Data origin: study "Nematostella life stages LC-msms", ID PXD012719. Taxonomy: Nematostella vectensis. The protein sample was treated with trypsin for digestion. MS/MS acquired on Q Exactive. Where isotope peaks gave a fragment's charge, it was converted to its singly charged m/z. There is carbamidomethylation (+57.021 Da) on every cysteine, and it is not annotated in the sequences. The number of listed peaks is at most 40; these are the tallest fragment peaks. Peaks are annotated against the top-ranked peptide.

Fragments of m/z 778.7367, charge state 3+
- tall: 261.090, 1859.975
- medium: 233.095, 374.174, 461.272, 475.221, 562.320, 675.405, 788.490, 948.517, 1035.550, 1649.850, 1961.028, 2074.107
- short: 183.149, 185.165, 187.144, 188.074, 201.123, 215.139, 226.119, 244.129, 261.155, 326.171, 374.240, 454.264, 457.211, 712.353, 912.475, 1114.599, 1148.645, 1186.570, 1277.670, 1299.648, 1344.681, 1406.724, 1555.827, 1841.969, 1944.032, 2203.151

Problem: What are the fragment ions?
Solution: 261.155: y2, 374.240: y3, 461.272: y4, 562.320: y5, 675.405: y6, 788.490: y7, 948.517: y8, 1035.550: y9, 1148.645: y10, 1277.670: y11, 1406.724: y12, 1649.850: y14, 1859.975: y16, 1961.028: y17, 2074.107: y18, 2203.151: y19, 261.090: b2, 374.174: b3, 475.221: b4, 1186.570: b10, 1299.648: b11, 244.129: y2-NH3, 1841.969: y16-H2O, 457.211: b4-H2O, 233.095: a2, 187.144: internal LT-CO, 201.123: internal LS, 215.139: internal LT, 326.171: internal PID, 454.264: internal PIDK, 712.353: internal PIDKEE

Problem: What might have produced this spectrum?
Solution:
1. MELTPIDKEELSCILTSLNK: 0.99

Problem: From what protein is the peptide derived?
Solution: Uncharacterized protein (NEMVEDRAFT_v1g248321, A7T095), residues 943 to 962 (not unique: other genes encoding it, 2).